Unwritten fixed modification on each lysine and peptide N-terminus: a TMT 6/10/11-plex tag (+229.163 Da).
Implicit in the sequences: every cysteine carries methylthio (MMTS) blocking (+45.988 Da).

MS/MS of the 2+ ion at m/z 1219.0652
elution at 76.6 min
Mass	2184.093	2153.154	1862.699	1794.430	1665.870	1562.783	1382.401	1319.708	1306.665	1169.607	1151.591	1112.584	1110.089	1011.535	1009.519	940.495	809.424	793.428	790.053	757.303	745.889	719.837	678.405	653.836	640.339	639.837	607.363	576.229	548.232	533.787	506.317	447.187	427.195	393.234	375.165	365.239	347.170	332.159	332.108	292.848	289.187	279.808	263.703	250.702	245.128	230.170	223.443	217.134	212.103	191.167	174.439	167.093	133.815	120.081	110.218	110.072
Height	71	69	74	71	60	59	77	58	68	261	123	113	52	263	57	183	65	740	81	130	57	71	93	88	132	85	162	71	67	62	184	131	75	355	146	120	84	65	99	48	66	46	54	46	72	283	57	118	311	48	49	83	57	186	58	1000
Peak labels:
- y6, 757.303
- b1, 393.234
- b2, 506.317
- b3, 607.363
- b4, 678.405
- b5, 793.428
- b6, 940.495
- b7, 1011.535
- b8, 1112.584
- b9, 1169.607
- b10, 1306.665
- b10^2, 653.836
- b9-H2O, 1151.591
- a1, 365.239
- int PN, 212.103
- int PF-CO, 217.134
- int PF, 245.128
- int SDE, 332.108
- int PFS, 332.159
- int PNY, 375.165
- int PFSD, 447.187
- int PFSDE, 576.229
- imm H, 110.072
- imm F, 120.081
- cleaved tag, 230.170
Interpretation: YITADFATGHPNYPFSDEY
Estimated confidence: 99%
Modified residues: only the fixed ones
Formula: C111[13C]4H154N23[15N]O35
Theoretical neutral mass: 2436.1113 Da
Precursor error: +1.9 ppm
Bonds covered: 11 of 18
Protein match: 3alpha/17beta/20alpha-hydroxysteroid dehydrogenase (AKR1C32, T2HVY9)
Protein positions: 305-323
Protein's organism: Oryctolagus cuniculus
Neutral mass: 2436.116 Da
Order taken from the database: P11-Y13, P14-Y19

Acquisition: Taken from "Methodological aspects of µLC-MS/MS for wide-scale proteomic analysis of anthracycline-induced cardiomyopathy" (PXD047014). Source species: Oryctolagus cuniculus. Experimental condition: strain: New Zealand White; material: left ventricular myocardium; tmt channels: daunorubicin-treated and saline control, 3 animals each. The protease used was trypsin. The mass spectrometer used was Q Exactive, with HCD as the fragmentation method.